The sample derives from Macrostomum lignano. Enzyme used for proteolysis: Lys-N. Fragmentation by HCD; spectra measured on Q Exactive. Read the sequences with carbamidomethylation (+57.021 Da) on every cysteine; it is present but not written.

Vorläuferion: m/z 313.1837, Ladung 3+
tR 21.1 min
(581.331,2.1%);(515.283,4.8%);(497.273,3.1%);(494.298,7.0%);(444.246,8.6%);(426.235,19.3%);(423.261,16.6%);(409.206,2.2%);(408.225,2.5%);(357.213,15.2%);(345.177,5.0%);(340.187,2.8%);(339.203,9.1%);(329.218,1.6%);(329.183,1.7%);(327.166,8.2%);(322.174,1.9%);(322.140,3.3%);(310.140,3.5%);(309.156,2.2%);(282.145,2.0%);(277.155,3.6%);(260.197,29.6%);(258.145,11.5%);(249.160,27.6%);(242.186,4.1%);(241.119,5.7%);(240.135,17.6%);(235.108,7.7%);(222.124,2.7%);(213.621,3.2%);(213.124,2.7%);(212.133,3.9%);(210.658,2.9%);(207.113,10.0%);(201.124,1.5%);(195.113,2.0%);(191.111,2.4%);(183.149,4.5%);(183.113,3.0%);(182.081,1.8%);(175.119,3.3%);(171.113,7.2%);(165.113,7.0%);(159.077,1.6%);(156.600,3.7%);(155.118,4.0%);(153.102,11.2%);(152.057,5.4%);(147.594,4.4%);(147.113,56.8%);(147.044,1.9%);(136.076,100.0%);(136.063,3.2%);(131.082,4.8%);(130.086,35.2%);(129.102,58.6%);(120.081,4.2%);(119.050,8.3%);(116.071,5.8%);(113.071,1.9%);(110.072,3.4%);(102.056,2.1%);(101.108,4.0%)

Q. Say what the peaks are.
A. y(1) +K 147.113; y(2) +I 260.197; y(3) +Y 423.261; y(3)++ 212.133; y(4) +A 494.298; y(5) +S 581.331; b(2) +KE 258.145; b(3) +V 357.213; b(4) +S 444.246; b(5) +A 515.283; y(1)-H2O 129.102; y(1)-NH3 130.086; y(2)-H2O 242.186; b(2)-H2O 240.135; b(2)-NH3 241.119; b(3)-H2O 339.203; b(3)-NH3 340.187; b(4)-H2O 426.235; b(4)-H2O++ 213.621; b(5)-H2O 497.273; a(1) 101.108; a(3) 329.218; internal-SA-CO 131.082; internal-SA 159.077; internal-AY-CO 207.113; internal-AY 235.108; internal-YI-CO 249.160; internal-YI 277.155; internal-SAY 322.140; imm. E 102.056; imm. Y 136.076

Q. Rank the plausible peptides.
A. KEVSAYIK (prob. 99%)

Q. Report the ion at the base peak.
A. The peak at m/z 136.076 comes from imm. Y, that is, the immonium ion of tyrosine.

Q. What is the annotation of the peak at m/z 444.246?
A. m/z 444.246, ion b(4), the first 4 residues (KEVS), charge 1+.